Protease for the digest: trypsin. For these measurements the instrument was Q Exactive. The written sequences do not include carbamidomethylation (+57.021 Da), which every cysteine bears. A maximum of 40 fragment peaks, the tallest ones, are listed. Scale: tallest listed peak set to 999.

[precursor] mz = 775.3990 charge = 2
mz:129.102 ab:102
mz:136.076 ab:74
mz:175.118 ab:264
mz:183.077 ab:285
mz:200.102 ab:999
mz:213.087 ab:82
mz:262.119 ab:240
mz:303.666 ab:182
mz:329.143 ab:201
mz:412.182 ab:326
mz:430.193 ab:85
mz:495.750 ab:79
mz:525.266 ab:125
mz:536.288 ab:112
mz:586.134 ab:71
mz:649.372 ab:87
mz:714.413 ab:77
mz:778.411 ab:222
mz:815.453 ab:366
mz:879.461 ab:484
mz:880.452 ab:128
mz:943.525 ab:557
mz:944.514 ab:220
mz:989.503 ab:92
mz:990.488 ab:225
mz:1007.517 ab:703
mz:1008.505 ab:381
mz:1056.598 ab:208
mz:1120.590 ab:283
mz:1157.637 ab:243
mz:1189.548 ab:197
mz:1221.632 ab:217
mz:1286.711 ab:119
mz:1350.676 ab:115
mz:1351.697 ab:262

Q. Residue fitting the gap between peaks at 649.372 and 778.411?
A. The two peaks differ by 129.039; this matches glutamate (E), residue mass 129.043.

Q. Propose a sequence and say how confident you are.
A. AQETIQTELM[Oxidation]TIR
Conf.: 0.99
Not ruled out: nothing close

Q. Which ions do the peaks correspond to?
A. 175.118 -> y1 | 183.077 -> b2-NH3 | 200.102 -> b2 | 329.143 -> b3 | 412.182 -> b4-H2O | 430.193 -> b4 | 495.750 -> y8-NH3++ | 525.266 -> b5-H2O | 536.288 -> y4 | 649.372 -> y5 | 714.413 -> y6-CH4SO | 778.411 -> y6 | 879.461 -> y7 | 989.503 -> y8-H2O | 990.488 -> y8-NH3 | 1007.517 -> y8 | 1056.598 -> y9-CH4SO | 1120.590 -> y9 | 1221.632 -> y10 | 1350.676 -> y11

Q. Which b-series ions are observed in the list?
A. b2, b3 and b4.